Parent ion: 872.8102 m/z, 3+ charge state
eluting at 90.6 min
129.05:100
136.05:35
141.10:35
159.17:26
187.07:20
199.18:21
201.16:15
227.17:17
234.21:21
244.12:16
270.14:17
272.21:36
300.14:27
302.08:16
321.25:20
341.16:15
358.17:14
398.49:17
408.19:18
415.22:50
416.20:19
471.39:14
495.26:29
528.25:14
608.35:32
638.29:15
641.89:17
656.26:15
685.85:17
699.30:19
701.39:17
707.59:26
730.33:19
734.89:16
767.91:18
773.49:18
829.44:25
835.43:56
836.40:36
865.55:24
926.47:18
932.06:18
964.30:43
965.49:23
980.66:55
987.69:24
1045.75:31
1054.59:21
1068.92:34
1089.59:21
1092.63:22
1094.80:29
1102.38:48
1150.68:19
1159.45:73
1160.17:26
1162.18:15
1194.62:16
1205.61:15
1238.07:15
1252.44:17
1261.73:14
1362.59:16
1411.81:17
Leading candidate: IWDLEGKIIVDELKQEVISSSSK
How sure: firm, 99%
PTMs: none
Theoretical neutral mass: 2615.4058 Da
Precursor mass error: +1.1 ppm
Share of listed intensity explained: 49%
Precursor neutral mass: 2615.409 Da
Stretches of unproven order: G6-D11, Q15-E16, S22-K23
Identified fragments:
m/z 129.05: y(1)-H2O+
m/z 159.17: immonium W
m/z 234.21: y(2)+
m/z 272.21: a(2)+
m/z 300.14: b(2)+
m/z 321.25: y(3)+
m/z 408.19: y(4)+
m/z 415.22: b(3)+
m/z 416.20: b(3)+ M+1
m/z 495.26: y(5)+
m/z 528.25: b(4)+
m/z 608.35: y(6)+
m/z 641.89: b(11)++
m/z 707.59: y(7)+
m/z 734.89: y(20)+++
m/z 773.49: y(21)+++
m/z 835.43: y(22)+++
m/z 964.30: y(9)+
m/z 965.49: y(9)+ M+1
m/z 980.66: y(18)++
m/z 1092.63: y(10)+
m/z 1159.45: y(21)++
m/z 1205.61: y(11)+
m/z 1252.44: y(22)++
m/z 1411.81: b(12)+

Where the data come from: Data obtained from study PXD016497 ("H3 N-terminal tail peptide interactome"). Sample from Xenopus laevis. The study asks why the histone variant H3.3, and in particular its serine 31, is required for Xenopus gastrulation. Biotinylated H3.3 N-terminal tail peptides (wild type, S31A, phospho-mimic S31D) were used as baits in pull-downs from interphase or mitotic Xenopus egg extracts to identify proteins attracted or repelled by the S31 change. The sample: material: egg extract; extract: biotinylated H3.3 N-terminal tail peptide pull-down, streptavidin beads. enzyme=trypsin. For these measurements the instrument was Orbitrap Fusion and fragmentation was done by HCD. The fragment scans are low resolution (about ±0.5 m/z).